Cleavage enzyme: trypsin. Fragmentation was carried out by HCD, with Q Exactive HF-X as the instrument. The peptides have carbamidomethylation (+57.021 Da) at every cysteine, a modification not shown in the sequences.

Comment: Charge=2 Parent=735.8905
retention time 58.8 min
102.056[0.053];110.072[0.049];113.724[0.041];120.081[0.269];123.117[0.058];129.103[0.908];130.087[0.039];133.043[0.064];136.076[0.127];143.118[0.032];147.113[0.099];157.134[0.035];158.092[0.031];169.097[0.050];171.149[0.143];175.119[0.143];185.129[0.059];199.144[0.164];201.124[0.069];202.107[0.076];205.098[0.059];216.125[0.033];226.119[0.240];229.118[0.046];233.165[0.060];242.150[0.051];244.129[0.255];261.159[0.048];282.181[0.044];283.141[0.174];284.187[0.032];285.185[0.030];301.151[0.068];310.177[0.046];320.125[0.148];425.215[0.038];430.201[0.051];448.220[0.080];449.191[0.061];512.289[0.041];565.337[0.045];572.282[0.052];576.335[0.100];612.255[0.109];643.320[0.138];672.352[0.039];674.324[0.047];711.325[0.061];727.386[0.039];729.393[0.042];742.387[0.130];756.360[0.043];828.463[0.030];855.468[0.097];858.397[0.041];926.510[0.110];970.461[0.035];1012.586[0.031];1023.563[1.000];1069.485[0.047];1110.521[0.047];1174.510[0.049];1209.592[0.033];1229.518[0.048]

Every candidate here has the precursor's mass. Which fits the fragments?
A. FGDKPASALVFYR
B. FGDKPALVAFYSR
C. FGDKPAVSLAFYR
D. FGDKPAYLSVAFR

Candidate B: FGDKPALVAFYSR.

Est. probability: 0.99
Labelled peaks:
mz,ion
175.119,y1
425.215,y3
572.282,y4
643.320,y5
742.387,y6
855.468,y7
926.510,y8
1023.563,y9
512.289,y9²⁺
576.335,y10²⁺
205.098,b2
320.125,b3
448.220,b4
729.393,b7
828.463,b8
158.092,y1-NH3
727.386,prec-NH3²⁺
157.134,AL-CO internal
169.097,PA internal
185.129,AL internal
244.129,DK internal
282.181,PAL internal
301.151,GDK internal
120.081,imm. F
136.076,imm. Y